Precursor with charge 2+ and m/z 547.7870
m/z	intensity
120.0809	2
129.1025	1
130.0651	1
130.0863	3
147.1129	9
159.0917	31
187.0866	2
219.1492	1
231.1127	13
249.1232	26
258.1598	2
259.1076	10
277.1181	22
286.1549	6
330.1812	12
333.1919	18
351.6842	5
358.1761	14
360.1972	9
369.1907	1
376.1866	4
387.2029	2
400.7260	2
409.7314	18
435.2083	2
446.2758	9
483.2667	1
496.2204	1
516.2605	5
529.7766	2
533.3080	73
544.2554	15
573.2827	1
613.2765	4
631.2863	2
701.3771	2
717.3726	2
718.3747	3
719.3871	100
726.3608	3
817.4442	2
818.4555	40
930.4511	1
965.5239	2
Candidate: EFVWSLWK, very high
Calculated monoisotopic mass: 1093.5597 Da
Mass error: -0.2 ppm
Share of listed intensity explained: 89%
Cleavages seen: 7 of 7
Neutral mass: 1093.559 Da
What each peak is: imm. F 120.0809, y1-H2O 129.1025, y1-NH3 130.0863, y1 147.1129, imm. W 159.0917, a2 249.1232, internal-VW-CO 258.1598, b2-H2O 259.1076, b2 277.1181, internal-VW 286.1549, y2 333.1919, y5-NH3 2+ 351.6842, b3-H2O 358.1761, y5 2+ 360.1972, internal-WSL-H2O 369.1907, b3 376.1866, internal-WSL 387.2029, y6-H2O 2+ 400.7260, y6 2+ 409.7314, y3 446.2758, y7 2+ 483.2667, y4 533.3080, b4-H2O 544.2554, internal-WSLW 573.2827, b5-H2O 631.2863, y5-H2O 701.3771, y5 719.3871, y6 818.4555, b7-H2O 930.4511, y7 965.5239

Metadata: The sample: run type: standard. Fragmentation was carried out by HCD. Source: synthetic peptides.